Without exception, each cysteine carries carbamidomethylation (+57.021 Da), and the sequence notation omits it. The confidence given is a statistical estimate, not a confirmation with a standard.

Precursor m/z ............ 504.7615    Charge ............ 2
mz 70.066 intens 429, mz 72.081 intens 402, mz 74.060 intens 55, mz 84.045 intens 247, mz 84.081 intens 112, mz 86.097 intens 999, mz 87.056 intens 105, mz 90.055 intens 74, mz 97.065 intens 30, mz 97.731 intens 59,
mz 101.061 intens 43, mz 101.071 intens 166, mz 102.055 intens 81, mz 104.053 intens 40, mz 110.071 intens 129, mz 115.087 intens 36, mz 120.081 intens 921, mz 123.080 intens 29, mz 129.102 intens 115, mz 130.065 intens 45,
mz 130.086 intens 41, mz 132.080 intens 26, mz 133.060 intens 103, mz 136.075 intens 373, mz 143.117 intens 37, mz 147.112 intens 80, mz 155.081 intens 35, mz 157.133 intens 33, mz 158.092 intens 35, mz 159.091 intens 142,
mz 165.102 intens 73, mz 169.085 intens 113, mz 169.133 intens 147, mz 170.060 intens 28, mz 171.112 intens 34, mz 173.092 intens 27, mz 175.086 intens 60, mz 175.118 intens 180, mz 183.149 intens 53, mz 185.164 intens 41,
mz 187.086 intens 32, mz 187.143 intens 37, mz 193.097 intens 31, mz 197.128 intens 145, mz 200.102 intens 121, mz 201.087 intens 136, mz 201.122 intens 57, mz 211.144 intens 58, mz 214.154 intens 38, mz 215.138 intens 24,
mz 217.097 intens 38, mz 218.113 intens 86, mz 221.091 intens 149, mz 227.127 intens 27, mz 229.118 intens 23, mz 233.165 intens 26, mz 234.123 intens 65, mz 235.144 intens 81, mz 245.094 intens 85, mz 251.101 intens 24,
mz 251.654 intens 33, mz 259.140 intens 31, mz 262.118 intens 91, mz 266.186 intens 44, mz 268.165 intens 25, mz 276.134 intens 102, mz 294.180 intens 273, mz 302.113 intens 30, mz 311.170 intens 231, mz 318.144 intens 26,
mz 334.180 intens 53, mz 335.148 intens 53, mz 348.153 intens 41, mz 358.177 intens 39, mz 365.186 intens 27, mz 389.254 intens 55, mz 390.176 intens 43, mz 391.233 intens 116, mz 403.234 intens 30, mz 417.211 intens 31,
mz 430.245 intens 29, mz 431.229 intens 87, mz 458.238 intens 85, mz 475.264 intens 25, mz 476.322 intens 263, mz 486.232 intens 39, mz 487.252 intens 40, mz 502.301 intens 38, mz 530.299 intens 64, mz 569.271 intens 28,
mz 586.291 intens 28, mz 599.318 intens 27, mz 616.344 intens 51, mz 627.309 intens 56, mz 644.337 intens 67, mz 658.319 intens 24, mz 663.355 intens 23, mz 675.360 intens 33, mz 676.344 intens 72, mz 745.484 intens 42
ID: YGLPVNFQA
How sure: very likely
Monoisotopic mass: 1007.5076 Da
Backbone bonds with an ion: 7 of 8
Cleavage: one end was not made by the enzyme
Explained peaks:
| m/z | ion |
|---|---|
| 86.097 | L/I immonium |
| 120.081 | F immonium |
| 70.066 | P immonium |
| 72.081 | V immonium |
| 136.075 | Y immonium |
| 84.045 | Q-NH3 immonium |
| 311.170 | int PVN |
| 101.071 | Q immonium |
| 221.091 | b2 |
| 169.133 | int PV-CO |
| 197.128 | int PV |
| 201.087 | y2-NH3 |
| 200.102 | y2-H2O |
| 87.056 | N immonium |
| 276.134 | int FQ |
| 262.118 | int NF |
| 431.229 | b4 |
| 218.113 | y2 |
| 458.238 | int PVNF |
| 90.055 | y1 |
| 644.337 | b6 |
| 234.123 | int NF-CO |
| 530.299 | b5 |
| 211.144 | int LP |
| 627.309 | b6-NH3 |
| 183.149 | int LP-CO |
| 334.180 | b3 |
| 616.344 | a6 |
| 390.176 | int NFQ |
| 348.153 | y3-NH3 |
| 502.301 | a5 |
| 143.117 | int GL-CO |
| 171.112 | int GL |
| 193.097 | a2 |
| 403.234 | a4 |
| 365.186 | y3 |
| 268.165 | int GLP |
| 658.319 | y6-NH3 |

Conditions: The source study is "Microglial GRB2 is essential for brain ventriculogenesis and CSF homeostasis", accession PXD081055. This sample is of Mus musculus origin. The study asks how loss of the adaptor protein GRB2 in microglia affects brain development and cerebrospinal fluid homeostasis. Whole brains from control (Grb2 fl/fl) mice and hydrocephalic mice with microglia-specific Grb2 deletion (Cx3cr1-Cre Grb2 fl/fl) were compared by label-free proteomics. Sample details: material: whole brain; genotype: wild type (Grb2 fl/fl control). The sample was digested using trypsin. MS2 spectra: HCD, acquired on Q Exactive Plus.